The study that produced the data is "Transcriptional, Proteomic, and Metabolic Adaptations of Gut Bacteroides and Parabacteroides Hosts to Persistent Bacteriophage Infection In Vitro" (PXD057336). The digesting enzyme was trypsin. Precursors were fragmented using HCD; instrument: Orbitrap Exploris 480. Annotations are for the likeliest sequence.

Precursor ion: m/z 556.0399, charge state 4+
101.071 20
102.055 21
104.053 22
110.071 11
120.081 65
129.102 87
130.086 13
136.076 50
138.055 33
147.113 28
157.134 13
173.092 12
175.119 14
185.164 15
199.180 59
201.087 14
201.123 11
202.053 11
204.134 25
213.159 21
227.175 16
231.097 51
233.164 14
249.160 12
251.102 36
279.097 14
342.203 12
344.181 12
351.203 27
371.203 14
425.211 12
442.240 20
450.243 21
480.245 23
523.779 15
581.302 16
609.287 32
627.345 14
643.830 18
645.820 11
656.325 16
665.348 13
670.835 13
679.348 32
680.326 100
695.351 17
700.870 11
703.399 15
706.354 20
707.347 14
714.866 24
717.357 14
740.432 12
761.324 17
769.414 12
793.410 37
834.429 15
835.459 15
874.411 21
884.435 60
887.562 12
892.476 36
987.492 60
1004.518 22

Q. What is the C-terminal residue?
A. K (lysine).

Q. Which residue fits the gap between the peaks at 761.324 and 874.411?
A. The step is 113.087; leucine or isoleucine (L/I) has residue mass 113.084 and matches it.

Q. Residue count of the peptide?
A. Residues: 21.

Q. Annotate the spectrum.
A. 101.071 (a2), 102.055 (imm. E), 104.053 (imm. M), 120.081 (imm. F), 129.102 (y1-H2O), 130.086 (y1-NH3), 147.113 (y1), 173.092 (internal AE-CO), 199.180 (internal LL-CO), 201.087 (internal AE), 204.134 (y2), 227.175 (internal LL), 342.203 (internal DLL), 351.203 (y3), 371.203 (internal KGNA), 480.245 (y4), 581.302 (b17 3+), 609.287 (y5), 643.830 (b12 2+), 670.835 (b13-NH3 2+), 679.348 (b13 2+), 680.326 (y6), 706.354 (b14-NH3 2+), 714.866 (b14 2+), 761.324 (b7), 793.410 (y7), 874.411 (b8), 987.492 (b9)

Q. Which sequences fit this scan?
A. AGMTREDLLKGNAAIAEEFGK
Probability: 99%

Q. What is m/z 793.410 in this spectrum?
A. The ion at m/z 793.410 is y7, corresponding to the last 7 residues (IAEEFGK), charge 1+.